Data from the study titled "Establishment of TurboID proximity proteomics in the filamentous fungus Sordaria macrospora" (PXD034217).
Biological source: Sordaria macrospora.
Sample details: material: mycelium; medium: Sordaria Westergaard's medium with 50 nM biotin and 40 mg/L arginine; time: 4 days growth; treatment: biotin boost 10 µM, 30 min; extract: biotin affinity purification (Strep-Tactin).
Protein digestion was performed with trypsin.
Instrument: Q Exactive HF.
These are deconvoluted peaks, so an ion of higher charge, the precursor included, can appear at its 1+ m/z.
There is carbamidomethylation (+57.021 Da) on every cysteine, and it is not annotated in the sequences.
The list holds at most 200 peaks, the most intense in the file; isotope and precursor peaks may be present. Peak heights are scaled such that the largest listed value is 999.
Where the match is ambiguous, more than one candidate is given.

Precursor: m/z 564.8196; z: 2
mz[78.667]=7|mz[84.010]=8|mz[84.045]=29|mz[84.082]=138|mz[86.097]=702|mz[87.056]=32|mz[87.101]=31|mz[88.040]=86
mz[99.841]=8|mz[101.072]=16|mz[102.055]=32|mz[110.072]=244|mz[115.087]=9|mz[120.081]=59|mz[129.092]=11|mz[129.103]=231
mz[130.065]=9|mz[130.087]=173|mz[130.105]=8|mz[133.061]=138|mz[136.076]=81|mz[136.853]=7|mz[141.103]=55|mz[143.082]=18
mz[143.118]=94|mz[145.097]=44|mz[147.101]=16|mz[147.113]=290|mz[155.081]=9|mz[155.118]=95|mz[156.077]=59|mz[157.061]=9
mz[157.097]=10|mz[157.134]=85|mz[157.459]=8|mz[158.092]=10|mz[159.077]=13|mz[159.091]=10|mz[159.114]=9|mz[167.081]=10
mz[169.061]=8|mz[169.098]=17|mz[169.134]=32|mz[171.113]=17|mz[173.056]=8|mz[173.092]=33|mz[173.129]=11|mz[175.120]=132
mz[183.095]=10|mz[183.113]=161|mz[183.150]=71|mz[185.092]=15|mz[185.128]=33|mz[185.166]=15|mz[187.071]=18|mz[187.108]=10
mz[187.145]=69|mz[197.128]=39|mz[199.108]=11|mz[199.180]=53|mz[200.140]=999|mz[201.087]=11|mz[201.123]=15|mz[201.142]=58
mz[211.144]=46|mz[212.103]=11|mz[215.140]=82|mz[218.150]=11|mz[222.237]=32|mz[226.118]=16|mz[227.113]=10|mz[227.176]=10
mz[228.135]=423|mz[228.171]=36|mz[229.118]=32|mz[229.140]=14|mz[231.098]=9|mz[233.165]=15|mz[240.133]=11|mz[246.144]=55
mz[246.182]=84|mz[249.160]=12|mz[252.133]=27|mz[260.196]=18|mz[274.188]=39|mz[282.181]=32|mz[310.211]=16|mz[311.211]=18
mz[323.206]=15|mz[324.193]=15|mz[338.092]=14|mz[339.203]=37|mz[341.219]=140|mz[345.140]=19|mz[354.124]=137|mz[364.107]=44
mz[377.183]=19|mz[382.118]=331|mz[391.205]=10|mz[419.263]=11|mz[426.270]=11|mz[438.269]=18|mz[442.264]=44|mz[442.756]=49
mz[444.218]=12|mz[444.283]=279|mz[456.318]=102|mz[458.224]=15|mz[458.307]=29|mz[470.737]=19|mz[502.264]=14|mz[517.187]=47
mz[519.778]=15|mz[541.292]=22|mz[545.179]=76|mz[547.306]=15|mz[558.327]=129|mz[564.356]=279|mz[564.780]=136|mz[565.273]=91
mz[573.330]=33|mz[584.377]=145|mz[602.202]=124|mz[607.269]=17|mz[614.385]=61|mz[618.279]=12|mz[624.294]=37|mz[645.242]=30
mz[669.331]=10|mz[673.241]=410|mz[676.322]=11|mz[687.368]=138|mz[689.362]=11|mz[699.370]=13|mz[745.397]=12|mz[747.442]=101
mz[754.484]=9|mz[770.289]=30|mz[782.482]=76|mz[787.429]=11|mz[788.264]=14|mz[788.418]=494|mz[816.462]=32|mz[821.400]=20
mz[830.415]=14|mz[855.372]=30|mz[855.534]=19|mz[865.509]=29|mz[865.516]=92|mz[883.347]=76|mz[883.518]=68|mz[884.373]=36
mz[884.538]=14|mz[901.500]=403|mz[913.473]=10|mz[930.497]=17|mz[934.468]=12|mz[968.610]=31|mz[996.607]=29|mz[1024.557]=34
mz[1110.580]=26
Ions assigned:
- y(1)+, 147.113
- y(2)+, 260.196
- y(4)+, 444.283
- y(5)+, 558.327
- y(6)+, 687.368
- y(7)+, 788.418
- y(8)+, 901.500
- b(2)+, 228.135
- b(3)+, 341.219
- b(4)+, 442.264
- y(1)-H2O+, 129.103
- y(1)-NH3+, 130.087
- y(4)-H2O+, 426.270
- b(3)-H2O+, 323.206
- b(3)-NH3+, 324.193
- a(1)+, 87.056
- a(2)+, 200.140
- PS-CO internal, 157.097
- PS-H2O internal, 167.081
- SL-CO internal, 173.129
- SL-H2O internal, 183.113
- PS internal, 185.092
- IT-CO internal, 187.145
- IT-H2O internal, 197.128
- LI-CO internal, 199.180
- SL internal, 201.123
- NP internal, 212.103
- IT internal, 215.140
- LI internal, 227.176
- TE internal, 231.098
- TEN internal, 345.140
- ITEN internal, 458.224
- imm(E-H2O), 84.045
- imm(K-NH3), 84.082
- imm(L/I), 86.097
- imm(E), 102.055
- imm(L/I) iso1, 87.101
- y(1)-H2O+ iso1, 130.105
- a(2)+ iso1, 201.142
- b(2)+ iso1, 229.140
Rank 1: NLITENPSLK (confidence 0.99)
Chemical formula: C49H85N13O17; Calculated mass: 1127.6186 Da; Mass error: +5.3 ppm; Share of listed intensity explained: 50%; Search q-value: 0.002; Species: Sordaria macrospora; Observed mass: 1127.625 Da; Residues whose order the peaks leave open: N1-L2, P7-S8